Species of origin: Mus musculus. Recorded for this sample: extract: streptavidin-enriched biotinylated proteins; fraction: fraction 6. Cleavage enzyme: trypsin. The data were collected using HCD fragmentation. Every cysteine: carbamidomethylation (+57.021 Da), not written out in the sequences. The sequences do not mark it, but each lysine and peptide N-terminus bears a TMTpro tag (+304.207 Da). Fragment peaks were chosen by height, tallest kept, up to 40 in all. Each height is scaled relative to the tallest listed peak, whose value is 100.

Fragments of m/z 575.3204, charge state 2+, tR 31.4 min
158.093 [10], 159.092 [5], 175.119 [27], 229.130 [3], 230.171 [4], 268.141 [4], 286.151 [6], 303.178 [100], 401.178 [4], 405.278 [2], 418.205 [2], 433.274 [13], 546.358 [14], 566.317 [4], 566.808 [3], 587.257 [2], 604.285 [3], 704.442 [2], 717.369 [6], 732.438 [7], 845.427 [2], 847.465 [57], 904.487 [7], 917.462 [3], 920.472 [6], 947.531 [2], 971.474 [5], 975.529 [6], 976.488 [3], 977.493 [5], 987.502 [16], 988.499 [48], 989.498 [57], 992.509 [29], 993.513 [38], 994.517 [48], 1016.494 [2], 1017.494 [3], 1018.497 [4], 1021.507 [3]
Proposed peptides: {"QLWDGAR": 0.99}
Mods: only the fixed ones; Elemental formula: C45[13C]7H81N13[15N]2O14; Intensity explained: 51%; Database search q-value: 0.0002; Measured neutral mass: 1148.626 Da
Interpreted peaks: y1-NH3 = 158.093, imm(W) = 159.092, y1 = 175.119, y2-NH3 = 229.130, y3-NH3 = 286.151, y3 = 303.178, y4-NH3 = 401.178, a1 = 405.278, y4 = 418.205, b1 = 433.274, b2 = 546.358, precursor-H2O 2+ = 566.317, precursor-NH3 2+ = 566.808, y5-NH3 = 587.257, y5 = 604.285, a3 = 704.442, y6 = 717.369, b3 = 732.438, b4 = 847.465, b5 = 904.487, a6 = 947.531, b6 = 975.529